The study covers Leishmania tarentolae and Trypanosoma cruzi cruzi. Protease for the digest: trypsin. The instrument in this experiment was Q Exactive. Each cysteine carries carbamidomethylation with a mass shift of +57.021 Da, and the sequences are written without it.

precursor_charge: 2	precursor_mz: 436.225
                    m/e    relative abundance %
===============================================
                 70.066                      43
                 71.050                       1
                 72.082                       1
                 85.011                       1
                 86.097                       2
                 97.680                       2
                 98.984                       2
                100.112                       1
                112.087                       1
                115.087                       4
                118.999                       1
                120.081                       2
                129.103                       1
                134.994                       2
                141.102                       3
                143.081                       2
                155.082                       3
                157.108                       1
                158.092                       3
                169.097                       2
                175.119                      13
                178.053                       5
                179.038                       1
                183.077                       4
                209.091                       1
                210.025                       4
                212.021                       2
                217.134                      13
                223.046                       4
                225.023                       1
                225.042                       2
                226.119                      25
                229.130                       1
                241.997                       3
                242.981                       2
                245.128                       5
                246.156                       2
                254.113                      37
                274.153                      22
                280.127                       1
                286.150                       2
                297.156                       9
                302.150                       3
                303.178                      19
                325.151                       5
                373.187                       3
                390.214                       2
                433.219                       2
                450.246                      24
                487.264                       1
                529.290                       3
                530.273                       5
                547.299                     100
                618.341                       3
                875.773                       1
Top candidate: [Gln->pyro-Glu]-QAAAPFGAR 99%
Mods: cyclisation to pyroglutamate on the N-terminus; Molecular formula: C39H58N12O11; Calculated monoisotopic mass: 870.4348 Da; Order not shown by the fragments: Q1-A2
Assigned peaks: P immonium 70.066, R-17 immonium 112.087, int AA-28 115.087, F immonium 120.081, int AP-28 141.102, int AA 143.081, a2 155.082, y1-18 157.108, y1-17 158.092, int AP 169.097, y1 175.119, b2 183.077, int PF-28 217.134, a3 226.119, y2-17 229.130, int PF 245.128, y2 246.156, b3 254.113, y5^2 274.153, y3-17 286.150, a4 297.156, int PFG 302.150, y3 303.178, b4 325.151, int APFG 373.187, y4-17 433.219, y4 450.246, y5-17 530.273, y5 547.299, y6 618.341